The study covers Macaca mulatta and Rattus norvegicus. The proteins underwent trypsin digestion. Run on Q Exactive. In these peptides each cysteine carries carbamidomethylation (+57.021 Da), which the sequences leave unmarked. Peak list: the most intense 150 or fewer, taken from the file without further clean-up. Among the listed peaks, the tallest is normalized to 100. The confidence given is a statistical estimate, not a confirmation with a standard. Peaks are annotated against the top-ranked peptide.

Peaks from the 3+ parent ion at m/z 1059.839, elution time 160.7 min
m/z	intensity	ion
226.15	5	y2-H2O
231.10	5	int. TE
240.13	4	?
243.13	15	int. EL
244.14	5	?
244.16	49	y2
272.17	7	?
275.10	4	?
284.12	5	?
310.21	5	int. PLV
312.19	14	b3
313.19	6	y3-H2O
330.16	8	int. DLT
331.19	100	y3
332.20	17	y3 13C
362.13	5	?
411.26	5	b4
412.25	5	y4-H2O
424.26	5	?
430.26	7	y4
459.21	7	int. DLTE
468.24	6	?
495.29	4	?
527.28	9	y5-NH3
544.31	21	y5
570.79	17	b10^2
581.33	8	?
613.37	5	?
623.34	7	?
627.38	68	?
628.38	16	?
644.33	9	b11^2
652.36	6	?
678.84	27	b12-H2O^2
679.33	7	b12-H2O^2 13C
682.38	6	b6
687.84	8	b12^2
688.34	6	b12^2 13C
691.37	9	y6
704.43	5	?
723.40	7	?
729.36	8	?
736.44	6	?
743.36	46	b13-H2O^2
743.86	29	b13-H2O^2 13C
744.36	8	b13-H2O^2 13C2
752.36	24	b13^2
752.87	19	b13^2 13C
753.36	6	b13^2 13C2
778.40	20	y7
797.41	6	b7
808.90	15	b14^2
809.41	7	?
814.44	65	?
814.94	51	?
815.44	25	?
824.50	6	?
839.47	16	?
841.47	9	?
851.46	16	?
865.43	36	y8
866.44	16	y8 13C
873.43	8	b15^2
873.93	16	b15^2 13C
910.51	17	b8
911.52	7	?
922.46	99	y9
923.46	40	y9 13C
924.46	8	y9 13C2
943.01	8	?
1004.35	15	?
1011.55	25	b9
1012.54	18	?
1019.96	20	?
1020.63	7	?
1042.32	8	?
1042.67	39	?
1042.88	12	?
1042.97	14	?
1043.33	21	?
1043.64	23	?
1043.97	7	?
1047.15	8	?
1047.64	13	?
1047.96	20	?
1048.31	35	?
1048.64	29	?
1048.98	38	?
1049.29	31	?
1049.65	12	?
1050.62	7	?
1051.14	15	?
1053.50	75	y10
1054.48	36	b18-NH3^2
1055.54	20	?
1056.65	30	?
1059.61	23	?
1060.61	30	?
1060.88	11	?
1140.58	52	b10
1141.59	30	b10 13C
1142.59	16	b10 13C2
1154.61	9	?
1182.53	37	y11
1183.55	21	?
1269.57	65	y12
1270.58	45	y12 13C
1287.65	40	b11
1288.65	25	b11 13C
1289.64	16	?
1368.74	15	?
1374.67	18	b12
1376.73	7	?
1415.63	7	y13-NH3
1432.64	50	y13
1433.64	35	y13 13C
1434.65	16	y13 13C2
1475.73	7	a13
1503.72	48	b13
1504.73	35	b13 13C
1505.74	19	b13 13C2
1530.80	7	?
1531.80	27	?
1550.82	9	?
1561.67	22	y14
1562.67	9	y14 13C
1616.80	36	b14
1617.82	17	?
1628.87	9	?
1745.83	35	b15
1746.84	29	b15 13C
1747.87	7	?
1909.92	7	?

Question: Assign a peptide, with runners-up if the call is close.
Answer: TPLVDRDLTEFSELEYSEMGSSFNVSPK
Confidence: 0.99

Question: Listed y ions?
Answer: y2, y3, y4, y5, y6, y7, y8, y9, y10, y11, y12, y13 and y14.